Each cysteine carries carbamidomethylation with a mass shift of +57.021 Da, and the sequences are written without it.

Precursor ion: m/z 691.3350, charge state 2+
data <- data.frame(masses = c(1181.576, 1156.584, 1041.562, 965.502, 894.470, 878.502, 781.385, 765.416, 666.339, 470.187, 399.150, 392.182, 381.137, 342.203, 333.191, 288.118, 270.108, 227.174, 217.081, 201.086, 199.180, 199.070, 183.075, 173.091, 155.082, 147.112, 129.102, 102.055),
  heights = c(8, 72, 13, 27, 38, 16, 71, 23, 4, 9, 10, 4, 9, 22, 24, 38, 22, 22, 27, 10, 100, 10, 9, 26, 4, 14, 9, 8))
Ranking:
  EASEALGYDLWK | secure
Modifications: none; Elemental formula: C63H92N14O21; Calculated monoisotopic mass: 1380.6561 Da; Matched intensity: 56%; Cleavages seen: 7 of 11; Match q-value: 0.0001; Source protein: Malonyl CoA-acyl carrier protein transacylase (fabD, Q88LL7); Residues: 36-47; Species: Pseudomonas putida; Precursor neutral mass: 1380.655 Da; Stretches of unproven order: E1-A2, G7-L10
Peak labels:
- 102.055: a1
- 129.102: y1-H2O
- 147.112: y1
- 173.091: a2
- 183.075: b2-H2O
- 199.070: internal SE-H2O
- 201.086: b2
- 217.081: internal SE
- 270.108: b3-H2O
- 288.118: b3
- 333.191: y2
- 392.182: internal YDL
- 399.150: b4-H2O
- 470.187: b5-H2O
- 781.385: y6
- 894.470: y7
- 965.502: y8
- 1181.576: y10
Looks chimeric with: LIDYLVDEFKK/2 at m/z 691.88, with b2 227.174, b3 342.203, y5 666.339, y6 765.416, y8 1041.562, y9 1156.584

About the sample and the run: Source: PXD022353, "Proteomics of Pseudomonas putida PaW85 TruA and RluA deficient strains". Sample organism: Pseudomonas putida KT2440. Experimental condition: strain: PaW85 (KT2440 isogenic); material: whole cells; genotype: rluA deletion; medium: M9 glucose + casamino acids; time: mid-log phase. The digestion used trypsin. For these measurements the instrument was LTQ Orbitrap XL.